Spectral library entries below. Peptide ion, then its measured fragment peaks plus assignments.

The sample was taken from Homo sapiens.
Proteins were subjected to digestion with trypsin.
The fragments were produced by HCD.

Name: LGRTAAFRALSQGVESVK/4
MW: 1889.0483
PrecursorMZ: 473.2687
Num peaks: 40
101.071 30 Imm-Q
102.055 25 Imm-E
104.053 48
129.102 95 y1-H2O
130.069 19
130.086 33 y1-NH3
136.075 35
147.113 66 y1
175.090 53
203.084 34
333.212 41 y3
355.269 29
444.243 47 y4-H2O
458.776 19
462.255 77 y4
507.282 21
515.319 30
529.316 55 b10^2
530.340 37
532.307 63
545.626 20
551.827 19
558.834 23
563.826 61 b11-H2O^2
572.339 35
572.834 100 b11^2
581.345 70
587.322 34
592.995 43 y17^3
618.345 58 y6
631.379 52
636.860 20 b12^2
643.886 21
651.375 29
656.860 42 b13-NH3^2
658.401 50
665.372 93 b13^2
744.461 53
814.487 19
843.527 22
Reliability: 99%

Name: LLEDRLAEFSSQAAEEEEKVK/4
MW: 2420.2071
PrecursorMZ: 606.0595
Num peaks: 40
101.071 23 Imm-Q
102.055 28 Imm-E
110.072 19
118.086 15
120.081 94 Imm-F
129.102 50 y1-H2O
130.086 15 y1-NH3
136.076 34
147.113 31 y1
189.123 20
199.180 100 a2
201.087 17 AE internal
216.098 13 SQ internal
227.175 30 b2
351.684 10
412.735 14
436.719 11 y7-H2O^2
448.254 12
481.244 11 y8^2
503.319 10 y4
516.765 10 y9^2
572.282 14 y10-NH3^2
585.299 15
632.365 13 y5
667.824 10 y12^2
702.360 32
714.342 23
719.354 28
732.354 31 y19^3
753.031 13
754.357 12
761.404 27 y6
770.048 16 y20^3
827.425 13
861.409 16
890.446 35 y7
940.510 15 b8
948.447 14
961.482 44 y8
1032.520 39 y9
Reliability: 99%

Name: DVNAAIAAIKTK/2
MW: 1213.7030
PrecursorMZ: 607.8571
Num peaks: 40
102.055 12
110.071 11
127.086 6
129.102 36 y1-H2O
130.086 8 y1-NH3
136.075 13
147.113 16 y1
158.092 13 NA-CO internal
173.092 10
186.087 27 NA internal
187.107 100 a2
201.087 18
207.112 7
213.086 9
215.102 39 b2
244.165 29
248.160 13 y2
256.165 10 AAI internal
257.124 19 NAA internal
272.123 9
313.151 9
327.201 11 AAIA internal
329.145 57 b3
341.253 6
372.148 7
376.255 21 y3
398.242 7
400.182 34 b4
426.198 10
454.193 10 b5-NH3
471.220 20 b5
489.339 11 y4
500.808 19 y10^2
560.374 20 y5
599.346 6 parent-NH3^2
631.412 63 y6
744.496 58 y7
815.532 64 y8
886.570 28 y9
1000.610 36 y10
Reliability: 99%

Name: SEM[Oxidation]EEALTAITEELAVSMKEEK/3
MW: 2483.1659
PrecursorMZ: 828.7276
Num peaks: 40
115.087 28
120.081 61
129.102 41 y1-H2O
136.075 24
147.113 21 y1
167.081 20
183.149 23
189.087 34 a2
195.113 22
199.108 21
199.180 73
211.144 20
217.082 33 b2
226.118 44
227.175 100
230.096 21
238.118 20
258.089 28
268.165 22
277.085 33
296.160 26
364.117 22 b3
375.203 21
406.128 22 EM[Oxidation]E internal
469.276 37
521.267 21
533.303 20
738.414 71
751.363 46 y6
789.408 19 y14^2
802.449 21
839.931 29 y15^2
850.432 36 y7
896.471 31 y16^2
921.460 41
931.985 30 y17^2
996.505 30 y18^2
1034.554 23 y9
1163.603 20 y10
1393.685 44 y12
Reliability: 99%

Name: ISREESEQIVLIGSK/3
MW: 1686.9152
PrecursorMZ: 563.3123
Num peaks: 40
101.071 20 Imm-Q
102.055 11 Imm-E
110.071 11
120.081 13
129.102 23 y1-H2O
130.086 11 y1-NH3
136.076 100
147.113 20 y1
173.128 30 a2
185.165 7
201.123 22 b2
215.138 6
249.159 52
251.103 7
277.154 14
288.154 7
291.166 15 y3
346.176 7
367.197 7
404.251 14 y4
454.744 11
480.224 9 b8^2
510.263 11
517.336 17 y5
583.320 11
605.805 7
615.311 7 b5
616.401 31 y6
698.347 13
702.341 10 b6
705.857 6
729.488 12 y7
762.376 8
831.384 15 b7
844.463 14 parent^2
906.469 8
908.481 73
959.439 20 b8
1123.568 7
1210.598 10
Reliability: 99%